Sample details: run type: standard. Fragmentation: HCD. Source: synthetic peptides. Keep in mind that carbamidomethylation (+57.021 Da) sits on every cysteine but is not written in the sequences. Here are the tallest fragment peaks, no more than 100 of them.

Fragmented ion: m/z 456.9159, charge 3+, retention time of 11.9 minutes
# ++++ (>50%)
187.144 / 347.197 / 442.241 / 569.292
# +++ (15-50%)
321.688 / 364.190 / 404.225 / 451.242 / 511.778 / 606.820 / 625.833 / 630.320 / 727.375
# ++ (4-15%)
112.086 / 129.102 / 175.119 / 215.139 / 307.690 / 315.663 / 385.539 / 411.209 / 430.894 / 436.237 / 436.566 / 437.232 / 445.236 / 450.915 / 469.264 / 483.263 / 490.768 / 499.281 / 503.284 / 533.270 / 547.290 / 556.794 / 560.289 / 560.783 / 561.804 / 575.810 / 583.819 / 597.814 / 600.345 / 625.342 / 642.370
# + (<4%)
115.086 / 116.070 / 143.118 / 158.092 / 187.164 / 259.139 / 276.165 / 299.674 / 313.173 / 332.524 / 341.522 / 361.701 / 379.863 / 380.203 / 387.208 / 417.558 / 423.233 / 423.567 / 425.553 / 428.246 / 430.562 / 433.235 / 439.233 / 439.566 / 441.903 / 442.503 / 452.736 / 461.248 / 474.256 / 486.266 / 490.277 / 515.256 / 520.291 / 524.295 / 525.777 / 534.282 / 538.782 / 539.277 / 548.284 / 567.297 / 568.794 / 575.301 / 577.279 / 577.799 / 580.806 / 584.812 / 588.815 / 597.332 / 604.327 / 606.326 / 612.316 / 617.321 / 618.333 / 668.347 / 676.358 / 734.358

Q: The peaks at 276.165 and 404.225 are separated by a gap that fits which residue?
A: The spacing of 128.060 matches glutamine (Q), whose residue mass is 128.059.

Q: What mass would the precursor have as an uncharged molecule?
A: Mass (neutral) 1367.726 Da, computed as (m/z − 1.00728) × 3.

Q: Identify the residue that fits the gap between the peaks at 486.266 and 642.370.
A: The residue matching the gap of 156.104 is arginine (R), residue mass 156.101.

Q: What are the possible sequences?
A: TLDRRPPEQTR
P(correct): 99%

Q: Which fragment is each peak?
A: imm(R-NH3) (112.086), y1-NH3 (158.092), y1 (175.119), a2 (187.144), b2 (215.139), y2-NH3 (259.139), y2 (276.165), b5-NH3²⁺ (313.173), y5²⁺ (315.663), b5²⁺ (321.688), y8³⁺ (347.197), b6-NH3²⁺ (361.701), y6²⁺ (364.190), y9³⁺ (385.539), y3 (404.225), y10³⁺ (423.233), y10³⁺ 13C (423.567), y7-H2O²⁺ (433.235), y7²⁺ (442.241), precursor-H2O³⁺ (450.915), precursor-NH3³⁺ (451.242), b8-H2O²⁺ (474.256), b8²⁺ (483.263), b4 (486.266), y8-NH3²⁺ (511.778), y4-H2O (515.256), y8²⁺ (520.291), y4 (533.270), b9-NH3²⁺ (538.782), b9²⁺ (547.290), y9-H2O²⁺ (568.794), y9-NH3²⁺ (569.292), y9²⁺ (577.799), b10-H2O²⁺ (588.815), b10²⁺ (597.814), y5-H2O (612.316), b5-NH3 (625.342), y10-NH3²⁺ (625.833), y5 (630.320), b5 (642.370), y6 (727.375)